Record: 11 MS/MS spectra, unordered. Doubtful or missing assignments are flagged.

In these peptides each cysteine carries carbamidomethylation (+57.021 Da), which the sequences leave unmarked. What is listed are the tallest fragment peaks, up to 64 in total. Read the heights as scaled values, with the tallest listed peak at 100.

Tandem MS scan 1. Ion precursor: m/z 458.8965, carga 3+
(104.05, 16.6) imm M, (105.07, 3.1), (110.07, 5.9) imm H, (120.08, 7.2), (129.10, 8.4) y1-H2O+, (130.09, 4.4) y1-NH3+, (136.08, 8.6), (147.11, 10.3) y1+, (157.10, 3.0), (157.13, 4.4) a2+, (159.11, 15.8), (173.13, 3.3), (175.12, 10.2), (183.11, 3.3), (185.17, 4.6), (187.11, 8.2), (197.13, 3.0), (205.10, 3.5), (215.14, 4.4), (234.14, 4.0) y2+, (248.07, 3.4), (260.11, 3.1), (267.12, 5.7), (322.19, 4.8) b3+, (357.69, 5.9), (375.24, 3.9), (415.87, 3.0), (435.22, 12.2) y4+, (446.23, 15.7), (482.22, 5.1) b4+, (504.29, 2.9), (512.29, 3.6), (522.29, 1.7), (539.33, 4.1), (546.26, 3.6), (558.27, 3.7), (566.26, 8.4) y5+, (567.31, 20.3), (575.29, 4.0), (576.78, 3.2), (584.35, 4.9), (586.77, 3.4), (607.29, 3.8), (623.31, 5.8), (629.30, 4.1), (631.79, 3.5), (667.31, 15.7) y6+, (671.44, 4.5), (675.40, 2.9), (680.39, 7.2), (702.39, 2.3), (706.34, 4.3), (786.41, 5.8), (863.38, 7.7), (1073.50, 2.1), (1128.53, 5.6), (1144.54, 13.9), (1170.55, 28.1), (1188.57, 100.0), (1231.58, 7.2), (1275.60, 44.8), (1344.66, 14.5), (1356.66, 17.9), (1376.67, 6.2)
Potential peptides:
  ALHCLLTMSNSK | fairly confident
Modifications: only the fixed ones | Order taken from the database: A1-H3, S9-N10

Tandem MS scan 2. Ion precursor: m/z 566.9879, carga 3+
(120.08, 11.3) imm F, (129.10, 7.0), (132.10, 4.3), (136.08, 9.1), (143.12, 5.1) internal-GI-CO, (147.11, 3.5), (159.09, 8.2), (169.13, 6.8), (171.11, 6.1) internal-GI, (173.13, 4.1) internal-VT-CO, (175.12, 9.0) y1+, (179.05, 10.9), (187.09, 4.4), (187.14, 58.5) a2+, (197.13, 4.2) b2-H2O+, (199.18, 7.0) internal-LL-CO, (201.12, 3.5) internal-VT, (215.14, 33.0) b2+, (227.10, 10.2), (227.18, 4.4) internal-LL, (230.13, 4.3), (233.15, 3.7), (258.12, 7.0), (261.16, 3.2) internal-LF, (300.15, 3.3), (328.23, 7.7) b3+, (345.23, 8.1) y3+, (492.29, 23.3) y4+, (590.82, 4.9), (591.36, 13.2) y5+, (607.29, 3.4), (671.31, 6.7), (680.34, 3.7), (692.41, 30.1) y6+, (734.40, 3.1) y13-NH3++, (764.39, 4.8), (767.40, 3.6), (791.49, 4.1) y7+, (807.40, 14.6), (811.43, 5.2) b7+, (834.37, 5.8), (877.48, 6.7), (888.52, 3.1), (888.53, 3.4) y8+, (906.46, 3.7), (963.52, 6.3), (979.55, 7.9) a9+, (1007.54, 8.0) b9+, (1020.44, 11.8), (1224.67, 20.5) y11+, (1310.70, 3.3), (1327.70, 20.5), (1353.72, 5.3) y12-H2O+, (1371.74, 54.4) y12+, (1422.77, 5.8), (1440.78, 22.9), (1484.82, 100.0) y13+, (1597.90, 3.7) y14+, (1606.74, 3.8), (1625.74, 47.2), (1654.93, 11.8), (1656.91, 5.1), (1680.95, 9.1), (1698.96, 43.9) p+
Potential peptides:
  TLLFGEKPVTVFGIR, carrying a sodium ion in place of a proton (+21.982 Da) at an undetermined site | fairly confident

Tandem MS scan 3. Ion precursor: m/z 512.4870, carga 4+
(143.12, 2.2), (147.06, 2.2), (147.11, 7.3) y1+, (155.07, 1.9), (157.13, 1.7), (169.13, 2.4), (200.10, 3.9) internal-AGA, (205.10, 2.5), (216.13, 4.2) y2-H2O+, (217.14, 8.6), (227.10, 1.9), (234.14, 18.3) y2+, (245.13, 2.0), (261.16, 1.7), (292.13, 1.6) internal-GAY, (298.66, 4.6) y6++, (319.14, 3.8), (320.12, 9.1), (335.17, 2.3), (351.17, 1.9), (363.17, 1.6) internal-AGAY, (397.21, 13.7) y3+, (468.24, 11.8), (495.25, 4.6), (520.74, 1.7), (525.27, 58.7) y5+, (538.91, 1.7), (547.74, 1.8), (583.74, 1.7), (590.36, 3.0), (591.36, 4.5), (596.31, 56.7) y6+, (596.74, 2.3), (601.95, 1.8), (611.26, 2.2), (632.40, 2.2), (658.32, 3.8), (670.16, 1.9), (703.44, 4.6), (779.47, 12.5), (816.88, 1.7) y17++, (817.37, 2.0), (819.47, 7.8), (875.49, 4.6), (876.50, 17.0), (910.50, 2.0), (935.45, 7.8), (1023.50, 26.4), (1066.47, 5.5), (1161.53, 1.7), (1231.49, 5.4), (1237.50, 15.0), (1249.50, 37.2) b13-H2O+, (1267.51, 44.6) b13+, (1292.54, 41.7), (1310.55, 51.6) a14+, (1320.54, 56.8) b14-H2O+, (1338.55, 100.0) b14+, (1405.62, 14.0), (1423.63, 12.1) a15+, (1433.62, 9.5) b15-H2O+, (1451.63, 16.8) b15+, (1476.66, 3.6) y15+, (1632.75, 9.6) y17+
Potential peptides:
  EDGIGVENLTGSGAIAGAYSK and a calcium ion in place of two protons (+37.947 Da), position not fixed by the fragments | fairly confident

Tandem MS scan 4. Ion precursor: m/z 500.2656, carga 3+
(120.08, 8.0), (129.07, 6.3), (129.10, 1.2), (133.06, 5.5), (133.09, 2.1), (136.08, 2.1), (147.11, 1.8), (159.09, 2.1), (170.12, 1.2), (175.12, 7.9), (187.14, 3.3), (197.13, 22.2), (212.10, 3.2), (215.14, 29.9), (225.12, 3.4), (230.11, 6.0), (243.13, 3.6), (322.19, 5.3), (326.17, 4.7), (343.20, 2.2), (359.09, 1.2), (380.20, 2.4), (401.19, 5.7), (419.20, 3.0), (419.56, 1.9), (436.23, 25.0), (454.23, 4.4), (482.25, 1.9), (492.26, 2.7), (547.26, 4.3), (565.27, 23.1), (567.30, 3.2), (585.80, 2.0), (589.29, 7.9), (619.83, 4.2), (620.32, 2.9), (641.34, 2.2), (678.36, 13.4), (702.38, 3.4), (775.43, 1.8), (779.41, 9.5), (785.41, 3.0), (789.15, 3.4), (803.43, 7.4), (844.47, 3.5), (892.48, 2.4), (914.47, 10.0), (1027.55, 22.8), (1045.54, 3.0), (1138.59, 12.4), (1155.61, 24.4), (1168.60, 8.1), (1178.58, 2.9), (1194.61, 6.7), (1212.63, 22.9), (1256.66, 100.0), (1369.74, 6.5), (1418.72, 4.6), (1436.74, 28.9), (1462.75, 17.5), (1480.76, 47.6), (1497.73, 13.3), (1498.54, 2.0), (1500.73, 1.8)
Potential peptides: not identified

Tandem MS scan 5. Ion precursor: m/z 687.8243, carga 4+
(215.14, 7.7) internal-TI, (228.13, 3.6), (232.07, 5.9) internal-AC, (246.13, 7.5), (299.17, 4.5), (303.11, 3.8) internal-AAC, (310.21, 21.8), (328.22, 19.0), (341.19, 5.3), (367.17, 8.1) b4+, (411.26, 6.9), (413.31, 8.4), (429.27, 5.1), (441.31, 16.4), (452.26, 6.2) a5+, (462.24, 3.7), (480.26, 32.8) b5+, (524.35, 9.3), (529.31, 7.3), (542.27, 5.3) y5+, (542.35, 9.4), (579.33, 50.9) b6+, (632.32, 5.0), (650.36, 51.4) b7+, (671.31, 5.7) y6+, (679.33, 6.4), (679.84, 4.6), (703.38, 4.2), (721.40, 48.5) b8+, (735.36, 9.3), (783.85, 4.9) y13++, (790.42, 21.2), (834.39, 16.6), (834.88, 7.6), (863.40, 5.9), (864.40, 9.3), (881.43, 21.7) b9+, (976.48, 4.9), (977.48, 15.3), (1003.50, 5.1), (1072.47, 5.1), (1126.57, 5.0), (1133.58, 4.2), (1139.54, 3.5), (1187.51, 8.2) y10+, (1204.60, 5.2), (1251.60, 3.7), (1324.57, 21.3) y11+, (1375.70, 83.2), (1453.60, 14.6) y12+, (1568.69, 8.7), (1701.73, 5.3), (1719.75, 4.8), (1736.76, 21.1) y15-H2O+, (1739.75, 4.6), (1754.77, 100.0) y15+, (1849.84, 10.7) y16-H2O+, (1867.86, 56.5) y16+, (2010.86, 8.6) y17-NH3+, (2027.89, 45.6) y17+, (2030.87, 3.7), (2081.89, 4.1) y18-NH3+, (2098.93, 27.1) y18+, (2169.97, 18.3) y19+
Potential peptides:
  HSAALVAACISTIEHS(fo)TWNESNHGK | leaning
  HSAALVAACISTIEHST(fo)WNESNHGK | doubtful
Localization is not certain.

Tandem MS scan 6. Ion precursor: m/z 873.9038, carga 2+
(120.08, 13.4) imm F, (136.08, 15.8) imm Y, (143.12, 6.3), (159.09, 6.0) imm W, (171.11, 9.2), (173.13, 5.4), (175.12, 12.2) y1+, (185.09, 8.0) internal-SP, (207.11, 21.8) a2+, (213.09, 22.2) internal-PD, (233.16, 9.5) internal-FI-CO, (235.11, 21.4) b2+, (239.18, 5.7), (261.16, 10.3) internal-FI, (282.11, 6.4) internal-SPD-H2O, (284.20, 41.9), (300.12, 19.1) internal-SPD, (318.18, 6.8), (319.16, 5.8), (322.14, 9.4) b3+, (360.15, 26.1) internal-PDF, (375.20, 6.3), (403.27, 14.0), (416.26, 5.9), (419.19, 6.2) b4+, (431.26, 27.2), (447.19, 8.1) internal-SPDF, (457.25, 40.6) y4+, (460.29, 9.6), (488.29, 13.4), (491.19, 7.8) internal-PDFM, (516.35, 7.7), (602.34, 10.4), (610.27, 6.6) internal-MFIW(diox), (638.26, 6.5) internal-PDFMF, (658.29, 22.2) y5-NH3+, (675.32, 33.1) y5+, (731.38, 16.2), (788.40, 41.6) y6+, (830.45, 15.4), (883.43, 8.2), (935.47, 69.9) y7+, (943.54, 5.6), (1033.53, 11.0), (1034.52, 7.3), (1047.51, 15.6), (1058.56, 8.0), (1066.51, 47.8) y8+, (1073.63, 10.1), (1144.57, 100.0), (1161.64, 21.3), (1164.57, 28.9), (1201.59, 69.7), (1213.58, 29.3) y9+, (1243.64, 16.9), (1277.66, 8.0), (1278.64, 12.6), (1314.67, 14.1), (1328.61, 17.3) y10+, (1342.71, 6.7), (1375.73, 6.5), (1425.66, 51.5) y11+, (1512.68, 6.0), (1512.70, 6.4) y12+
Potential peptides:
  AYSPDFMFIW(diox)PNAR | fairly confident
Modifications: dioxidation on W10 | Order taken from the database: A1-Y2, P11-A13

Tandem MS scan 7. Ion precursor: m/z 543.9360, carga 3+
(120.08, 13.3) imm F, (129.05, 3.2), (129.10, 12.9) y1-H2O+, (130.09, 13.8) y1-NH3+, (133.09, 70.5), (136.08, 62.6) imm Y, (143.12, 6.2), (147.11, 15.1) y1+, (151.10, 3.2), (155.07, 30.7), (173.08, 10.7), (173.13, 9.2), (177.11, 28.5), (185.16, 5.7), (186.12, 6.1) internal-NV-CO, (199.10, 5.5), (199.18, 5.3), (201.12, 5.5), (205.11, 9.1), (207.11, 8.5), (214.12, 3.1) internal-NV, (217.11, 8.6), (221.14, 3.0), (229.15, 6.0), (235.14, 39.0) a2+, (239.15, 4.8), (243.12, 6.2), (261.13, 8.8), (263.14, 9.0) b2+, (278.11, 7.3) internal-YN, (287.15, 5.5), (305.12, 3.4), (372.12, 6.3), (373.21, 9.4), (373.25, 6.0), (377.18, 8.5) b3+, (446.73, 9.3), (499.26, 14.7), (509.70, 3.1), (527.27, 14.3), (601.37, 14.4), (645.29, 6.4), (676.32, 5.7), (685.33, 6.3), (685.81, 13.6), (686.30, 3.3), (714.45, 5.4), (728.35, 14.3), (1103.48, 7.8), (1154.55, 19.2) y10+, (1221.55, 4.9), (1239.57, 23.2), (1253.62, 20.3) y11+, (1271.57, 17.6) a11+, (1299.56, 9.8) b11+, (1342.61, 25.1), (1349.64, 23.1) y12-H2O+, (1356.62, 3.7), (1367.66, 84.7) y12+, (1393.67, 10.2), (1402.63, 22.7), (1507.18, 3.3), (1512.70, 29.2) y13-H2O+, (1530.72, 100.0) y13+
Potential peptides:
  VYNVFDNQLPAALK and a calcium ion in place of two protons (+37.947 Da), position not fixed by the fragments | tentative

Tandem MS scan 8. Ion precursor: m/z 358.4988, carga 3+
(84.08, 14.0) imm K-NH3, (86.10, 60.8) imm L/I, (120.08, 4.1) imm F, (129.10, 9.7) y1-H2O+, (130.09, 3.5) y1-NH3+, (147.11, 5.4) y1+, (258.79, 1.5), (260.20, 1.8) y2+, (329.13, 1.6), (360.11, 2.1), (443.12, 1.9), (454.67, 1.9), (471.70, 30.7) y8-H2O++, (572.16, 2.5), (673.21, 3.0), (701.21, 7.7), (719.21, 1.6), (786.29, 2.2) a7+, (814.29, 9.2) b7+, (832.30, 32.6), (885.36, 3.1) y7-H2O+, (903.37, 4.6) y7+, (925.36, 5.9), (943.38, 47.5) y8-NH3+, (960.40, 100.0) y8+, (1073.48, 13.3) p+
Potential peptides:
  IGAFEEELK and a calcium ion in place of two protons (+37.947 Da), position not fixed by the fragments | fairly confident

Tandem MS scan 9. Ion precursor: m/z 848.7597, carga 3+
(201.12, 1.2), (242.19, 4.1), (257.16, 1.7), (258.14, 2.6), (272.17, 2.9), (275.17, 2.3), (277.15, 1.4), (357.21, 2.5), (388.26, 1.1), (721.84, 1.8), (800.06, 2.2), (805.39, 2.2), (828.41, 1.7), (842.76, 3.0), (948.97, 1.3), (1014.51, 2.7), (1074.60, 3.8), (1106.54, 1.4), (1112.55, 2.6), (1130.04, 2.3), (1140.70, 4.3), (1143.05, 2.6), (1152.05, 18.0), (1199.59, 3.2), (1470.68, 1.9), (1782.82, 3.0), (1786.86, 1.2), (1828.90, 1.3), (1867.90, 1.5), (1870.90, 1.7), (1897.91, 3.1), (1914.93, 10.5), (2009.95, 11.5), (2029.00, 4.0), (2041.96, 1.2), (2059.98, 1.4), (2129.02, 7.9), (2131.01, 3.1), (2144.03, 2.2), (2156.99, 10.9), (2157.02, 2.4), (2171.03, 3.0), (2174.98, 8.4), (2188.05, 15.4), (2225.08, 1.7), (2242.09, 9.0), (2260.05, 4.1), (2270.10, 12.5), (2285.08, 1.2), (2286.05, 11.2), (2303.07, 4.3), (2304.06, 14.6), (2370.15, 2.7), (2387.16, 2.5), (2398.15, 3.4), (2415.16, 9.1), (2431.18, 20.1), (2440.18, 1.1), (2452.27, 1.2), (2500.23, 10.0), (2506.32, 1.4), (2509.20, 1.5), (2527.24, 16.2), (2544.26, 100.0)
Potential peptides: not identified

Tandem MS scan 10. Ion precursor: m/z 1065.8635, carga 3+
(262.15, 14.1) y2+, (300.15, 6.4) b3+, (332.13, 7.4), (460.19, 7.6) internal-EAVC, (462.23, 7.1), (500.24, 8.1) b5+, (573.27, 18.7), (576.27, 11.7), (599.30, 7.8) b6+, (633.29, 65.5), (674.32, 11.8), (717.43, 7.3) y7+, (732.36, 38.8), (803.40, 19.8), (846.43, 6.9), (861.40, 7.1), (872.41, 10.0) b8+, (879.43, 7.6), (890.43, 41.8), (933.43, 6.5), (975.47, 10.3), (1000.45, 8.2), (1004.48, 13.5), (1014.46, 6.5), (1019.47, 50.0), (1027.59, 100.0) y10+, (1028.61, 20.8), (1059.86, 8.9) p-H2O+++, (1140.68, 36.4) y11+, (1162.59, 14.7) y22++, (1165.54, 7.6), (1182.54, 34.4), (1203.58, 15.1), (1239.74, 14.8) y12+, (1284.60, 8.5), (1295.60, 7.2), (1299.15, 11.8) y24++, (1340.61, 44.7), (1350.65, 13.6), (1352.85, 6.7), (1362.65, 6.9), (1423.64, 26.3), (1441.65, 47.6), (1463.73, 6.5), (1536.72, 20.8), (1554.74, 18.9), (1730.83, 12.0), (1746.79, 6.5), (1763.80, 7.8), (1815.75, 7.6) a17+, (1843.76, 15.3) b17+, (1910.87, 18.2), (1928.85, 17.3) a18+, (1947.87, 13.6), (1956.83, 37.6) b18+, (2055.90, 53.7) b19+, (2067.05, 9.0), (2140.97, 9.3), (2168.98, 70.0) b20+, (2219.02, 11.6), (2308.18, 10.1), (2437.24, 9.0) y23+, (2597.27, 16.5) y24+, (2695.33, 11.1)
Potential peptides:
  LADEAVCIGEAPSNQSYLVIPNVLSAAISR and a potassium ion in place of a proton (+37.956 Da), position not fixed by the fragments | tentative

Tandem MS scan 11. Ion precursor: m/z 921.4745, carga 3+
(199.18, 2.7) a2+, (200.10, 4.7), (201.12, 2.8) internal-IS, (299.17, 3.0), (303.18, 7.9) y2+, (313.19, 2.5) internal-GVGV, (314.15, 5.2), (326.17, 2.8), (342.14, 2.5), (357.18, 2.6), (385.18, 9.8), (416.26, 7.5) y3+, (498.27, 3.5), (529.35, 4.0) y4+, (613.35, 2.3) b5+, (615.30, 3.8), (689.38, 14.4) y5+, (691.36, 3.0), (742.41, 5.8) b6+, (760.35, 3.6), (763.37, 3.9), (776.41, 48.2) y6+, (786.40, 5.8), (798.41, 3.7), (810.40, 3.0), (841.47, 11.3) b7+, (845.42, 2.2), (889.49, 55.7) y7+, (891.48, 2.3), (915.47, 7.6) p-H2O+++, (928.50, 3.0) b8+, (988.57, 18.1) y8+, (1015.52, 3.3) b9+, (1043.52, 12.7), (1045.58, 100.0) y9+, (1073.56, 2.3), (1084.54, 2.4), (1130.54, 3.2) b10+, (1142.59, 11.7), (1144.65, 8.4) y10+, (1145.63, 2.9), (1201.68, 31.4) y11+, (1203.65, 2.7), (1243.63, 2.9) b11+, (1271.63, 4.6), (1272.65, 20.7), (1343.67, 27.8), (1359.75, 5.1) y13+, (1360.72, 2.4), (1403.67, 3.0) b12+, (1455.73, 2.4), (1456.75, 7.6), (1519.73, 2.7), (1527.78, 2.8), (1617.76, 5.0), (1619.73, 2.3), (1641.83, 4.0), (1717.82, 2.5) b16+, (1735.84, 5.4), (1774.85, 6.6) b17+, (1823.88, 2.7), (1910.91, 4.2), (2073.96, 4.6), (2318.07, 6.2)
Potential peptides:
  ILKEEEVSSS(fo)LCSAGVGVISCIIQR | tentative
  ILKEEEVSS(fo)SLCSAGVGVISCIIQR | tentative
Localization is not certain.

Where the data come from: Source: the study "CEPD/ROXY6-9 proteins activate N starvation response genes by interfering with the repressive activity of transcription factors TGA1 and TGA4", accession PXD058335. The sample was prepared from Arabidopsis thaliana. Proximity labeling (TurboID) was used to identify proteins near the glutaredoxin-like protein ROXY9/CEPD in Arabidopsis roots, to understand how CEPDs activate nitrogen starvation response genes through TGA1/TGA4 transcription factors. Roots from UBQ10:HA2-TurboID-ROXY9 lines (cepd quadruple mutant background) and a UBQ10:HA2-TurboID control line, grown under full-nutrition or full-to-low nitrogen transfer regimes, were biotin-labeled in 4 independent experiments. Digestion was done with trypsin. The mass spectrometer was Q Exactive HF. Where isotope peaks gave a fragment's charge, it was converted to its singly charged m/z.